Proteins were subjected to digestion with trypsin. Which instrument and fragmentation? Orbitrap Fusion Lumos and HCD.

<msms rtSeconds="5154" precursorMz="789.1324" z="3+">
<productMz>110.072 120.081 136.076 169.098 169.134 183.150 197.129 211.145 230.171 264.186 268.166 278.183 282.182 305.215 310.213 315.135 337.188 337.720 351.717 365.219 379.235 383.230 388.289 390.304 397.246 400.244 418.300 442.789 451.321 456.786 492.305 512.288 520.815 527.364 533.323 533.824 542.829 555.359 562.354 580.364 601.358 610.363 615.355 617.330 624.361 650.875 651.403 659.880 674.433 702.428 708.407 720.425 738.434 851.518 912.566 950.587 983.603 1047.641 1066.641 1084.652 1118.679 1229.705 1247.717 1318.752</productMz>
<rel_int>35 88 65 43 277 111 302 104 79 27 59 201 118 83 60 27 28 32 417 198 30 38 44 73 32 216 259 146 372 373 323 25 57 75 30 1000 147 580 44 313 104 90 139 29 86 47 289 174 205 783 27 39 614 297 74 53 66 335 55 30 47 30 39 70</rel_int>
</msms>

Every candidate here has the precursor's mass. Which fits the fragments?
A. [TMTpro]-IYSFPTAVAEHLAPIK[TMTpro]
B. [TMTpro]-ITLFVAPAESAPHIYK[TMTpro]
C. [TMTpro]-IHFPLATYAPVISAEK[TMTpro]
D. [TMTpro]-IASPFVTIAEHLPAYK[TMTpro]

[TMTpro]-IHFPLATYAPVISAEK[TMTpro], option C.

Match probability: 99%
Ions assigned:
* 110.072 = imm(H)
* 120.081 = imm(F)
* 136.076 = imm(Y)
* 169.098 = int. AP
* 169.134 = int. PV-CO
* 183.150 = int. PL-CO
* 197.129 = int. PV
* 211.145 = int. PL
* 268.166 = int. APV
* 278.183 = b2²⁺
* 282.182 = int. PLA
* 305.215 = intact tag
* 310.213 = int. PVI
* 351.717 = b3²⁺
* 383.230 = int. PLAT
* 390.304 = a1
* 397.246 = int. PVIS
* 400.244 = b4²⁺
* 418.300 = b1
* 451.321 = y1
* 456.786 = b5²⁺
* 492.305 = b6²⁺
* 527.364 = a2
* 533.824 = b7-H2O²⁺
* 542.829 = b7²⁺
* 555.359 = b2
* 562.354 = y2-H2O
* 580.364 = y2
* 615.355 = b8-H2O²⁺
* 617.330 = int. PLATYA
* 624.361 = b8²⁺
* 650.875 = b9-H2O²⁺
* 651.403 = y3
* 659.880 = b9²⁺
* 674.433 = a3
* 702.428 = b3
* 708.407 = b10²⁺
* 720.425 = y4-H2O
* 738.434 = y4
* 851.518 = y5
* 912.566 = b5
* 950.587 = y6
* 983.603 = b6
* 1047.641 = y7
* 1066.641 = b7-H2O
* 1084.652 = b7
* 1118.679 = y8
* 1229.705 = b8-H2O
* 1247.717 = b8
* 1318.752 = b9